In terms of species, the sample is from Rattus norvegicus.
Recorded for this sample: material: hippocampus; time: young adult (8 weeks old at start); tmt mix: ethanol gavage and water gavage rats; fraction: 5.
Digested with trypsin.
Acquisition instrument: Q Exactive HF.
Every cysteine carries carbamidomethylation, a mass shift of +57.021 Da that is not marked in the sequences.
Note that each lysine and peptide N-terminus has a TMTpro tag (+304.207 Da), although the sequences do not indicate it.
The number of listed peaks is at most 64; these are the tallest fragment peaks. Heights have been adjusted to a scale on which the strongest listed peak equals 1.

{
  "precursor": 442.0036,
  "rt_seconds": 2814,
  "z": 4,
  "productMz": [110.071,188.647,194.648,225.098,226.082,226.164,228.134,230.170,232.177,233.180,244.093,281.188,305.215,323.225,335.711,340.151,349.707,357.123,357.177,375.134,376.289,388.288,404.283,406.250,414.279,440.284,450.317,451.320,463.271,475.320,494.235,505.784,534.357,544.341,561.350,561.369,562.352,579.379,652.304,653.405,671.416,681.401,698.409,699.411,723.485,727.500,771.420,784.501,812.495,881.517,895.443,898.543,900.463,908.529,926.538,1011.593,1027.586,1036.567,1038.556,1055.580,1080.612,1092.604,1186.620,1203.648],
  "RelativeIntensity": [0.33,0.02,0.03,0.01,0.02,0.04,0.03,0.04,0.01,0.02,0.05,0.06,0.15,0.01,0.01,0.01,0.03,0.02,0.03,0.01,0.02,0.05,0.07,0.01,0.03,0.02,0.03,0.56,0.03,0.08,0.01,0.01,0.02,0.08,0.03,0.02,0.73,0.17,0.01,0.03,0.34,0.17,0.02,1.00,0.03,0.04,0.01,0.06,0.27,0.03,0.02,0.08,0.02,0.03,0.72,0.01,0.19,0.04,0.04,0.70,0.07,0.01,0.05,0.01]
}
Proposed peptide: VASHINEMQK
Probability correct: 0.99
Competing matches: none
Mods: only the fixed ones | Calculated monoisotopic mass: 1763.9849 Da | Error: +0.2 ppm | Bonds covered: 9 of 9 | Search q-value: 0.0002 | Stretches of unproven order: none
Annotation:
451.320 → y1 +K
226.164 → y1++
579.379 → y2 +Q
1203.648 → y7
404.283 → b1 +V
475.320 → b2 +A
562.352 → b3 +S
699.411 → b4 +H
812.495 → b5 +I
926.538 → b6 +N
1055.580 → b7 +E
1186.620 → b8 +M
561.369 → y2-H2O
544.341 → b3-H2O
681.401 → b4-H2O
908.529 → b6-H2O
1038.556 → b7-NH3
376.289 → a1
534.357 → a3
671.416 → a4
784.501 → a5
898.543 → a6
1027.586 → a7
225.098 → internal SH
226.082 → internal NE-H2O
228.134 → internal IN
244.093 → internal NE
357.123 → internal NEM-H2O
357.177 → internal INE
375.134 → internal NEM
494.235 → internal HINE
110.071 → immonium H
305.215 → cleaved tag